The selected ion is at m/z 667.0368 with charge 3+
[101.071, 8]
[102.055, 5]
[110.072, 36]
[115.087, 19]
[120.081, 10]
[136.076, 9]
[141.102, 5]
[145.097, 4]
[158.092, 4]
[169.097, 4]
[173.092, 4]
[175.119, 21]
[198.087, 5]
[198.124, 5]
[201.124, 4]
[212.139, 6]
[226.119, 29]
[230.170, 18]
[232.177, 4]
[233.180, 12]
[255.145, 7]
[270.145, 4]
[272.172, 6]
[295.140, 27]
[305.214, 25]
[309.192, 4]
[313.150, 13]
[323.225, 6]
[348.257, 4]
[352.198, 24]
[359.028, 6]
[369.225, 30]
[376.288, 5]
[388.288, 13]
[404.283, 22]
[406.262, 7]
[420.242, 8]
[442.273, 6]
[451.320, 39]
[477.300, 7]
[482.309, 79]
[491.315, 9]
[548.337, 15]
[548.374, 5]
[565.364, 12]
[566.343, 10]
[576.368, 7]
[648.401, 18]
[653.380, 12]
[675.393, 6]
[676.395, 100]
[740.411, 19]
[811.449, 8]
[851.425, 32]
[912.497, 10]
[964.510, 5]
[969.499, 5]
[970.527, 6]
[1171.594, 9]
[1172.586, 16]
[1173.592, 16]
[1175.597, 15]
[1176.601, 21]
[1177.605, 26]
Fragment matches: 451.320 -> y1 +K(tmtpro); 566.343 -> y2 +D; 653.380 -> y3 +S; 740.411 -> y4 +S; 811.449 -> y5 +A; 912.497 -> y6 +T; 404.283 -> b1 +(tmtpro)-V; 491.315 -> b2 +S; 548.337 -> b3 +G; 676.395 -> b4 +Q; 970.527 -> b7-18; 376.288 -> a1; 648.401 -> a4; 295.140 -> int. PQS-18; 313.150 -> int. PQS; 101.071 -> immonium Q; 305.214 -> tag ion
ID: (tmtpro)-VSGQPQSVTASSDK(tmtpro) (confident, 99%)
Elemental formula: C72[13C]14H145N19[15N]4O30 | Bonds covered: 10 of 13 | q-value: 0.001 | Species: Homo sapiens | Order taken from the database: P5-V8
Apparently also in the isolation window: (tmtpro)-TAVC(cam)DIPPR, charge 2, m/z 666.87; its peaks: 175.119 -> y1; 272.172 -> y2; 369.225 -> y3; 477.300 -> b2; 482.309 -> y4; 576.368 -> b3; 851.425 -> b5; 964.510 -> b6

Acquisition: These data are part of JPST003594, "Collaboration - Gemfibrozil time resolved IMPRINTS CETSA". Sample species: Homo sapiens. Conditions of this sample: strain: PC3; fraction: 8. The protease here was trypsin. These are HCD spectra acquired on Q Exactive.